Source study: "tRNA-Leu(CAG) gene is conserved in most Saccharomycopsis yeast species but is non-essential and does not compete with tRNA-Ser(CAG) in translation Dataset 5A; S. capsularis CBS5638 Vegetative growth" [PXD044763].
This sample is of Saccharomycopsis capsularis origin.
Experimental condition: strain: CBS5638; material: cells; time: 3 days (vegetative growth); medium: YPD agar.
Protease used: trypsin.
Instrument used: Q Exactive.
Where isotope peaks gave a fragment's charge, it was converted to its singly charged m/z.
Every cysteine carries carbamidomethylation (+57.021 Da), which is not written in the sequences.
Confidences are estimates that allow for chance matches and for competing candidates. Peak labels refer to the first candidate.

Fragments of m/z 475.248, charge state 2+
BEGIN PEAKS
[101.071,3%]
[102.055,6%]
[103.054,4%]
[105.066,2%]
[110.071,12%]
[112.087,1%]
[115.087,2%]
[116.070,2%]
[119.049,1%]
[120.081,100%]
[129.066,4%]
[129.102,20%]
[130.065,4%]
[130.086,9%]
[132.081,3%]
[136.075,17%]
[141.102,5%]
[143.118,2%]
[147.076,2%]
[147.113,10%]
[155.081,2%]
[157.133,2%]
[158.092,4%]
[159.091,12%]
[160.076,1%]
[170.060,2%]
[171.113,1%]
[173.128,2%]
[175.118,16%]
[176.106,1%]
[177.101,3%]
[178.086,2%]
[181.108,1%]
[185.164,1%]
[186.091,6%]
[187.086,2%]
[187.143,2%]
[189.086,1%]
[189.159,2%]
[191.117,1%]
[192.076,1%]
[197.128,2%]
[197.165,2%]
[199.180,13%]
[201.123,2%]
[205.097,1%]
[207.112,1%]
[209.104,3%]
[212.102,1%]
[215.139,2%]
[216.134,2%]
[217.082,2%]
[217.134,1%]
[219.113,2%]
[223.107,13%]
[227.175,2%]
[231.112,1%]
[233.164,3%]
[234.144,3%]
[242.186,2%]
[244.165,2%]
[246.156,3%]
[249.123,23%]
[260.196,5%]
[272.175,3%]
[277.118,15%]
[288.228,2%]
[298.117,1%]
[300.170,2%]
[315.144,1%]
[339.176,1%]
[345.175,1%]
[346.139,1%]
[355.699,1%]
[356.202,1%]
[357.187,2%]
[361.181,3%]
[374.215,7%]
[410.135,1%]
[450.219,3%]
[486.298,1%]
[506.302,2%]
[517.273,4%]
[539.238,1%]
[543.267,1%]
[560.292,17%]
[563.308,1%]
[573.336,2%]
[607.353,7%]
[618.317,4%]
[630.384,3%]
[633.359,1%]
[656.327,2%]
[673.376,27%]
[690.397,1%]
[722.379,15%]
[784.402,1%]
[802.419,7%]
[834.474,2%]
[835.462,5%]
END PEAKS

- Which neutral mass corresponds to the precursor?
  The calculation (m/z − 1.00728) × 2 returns 948.481 Da.

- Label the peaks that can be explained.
  175.118 y1; 246.156 y2; 374.215 y3; 560.292 y4; 673.376 y5; 802.419 y6; 277.118 b2; 158.092 y1-NH3; 356.202 y3-H2O; 357.187 y3-NH3; 543.267 y4-NH3; 784.402 y6-H2O; 249.123 a2; 272.175 int LW-CO; 300.170 int LW; 315.144 int WQ; 101.071 imm(Q); 102.055 imm(E); 112.087 imm(R-NH3); 120.081 imm(F); 159.091 imm(W)

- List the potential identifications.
  FELWQAR
Match confidence: very high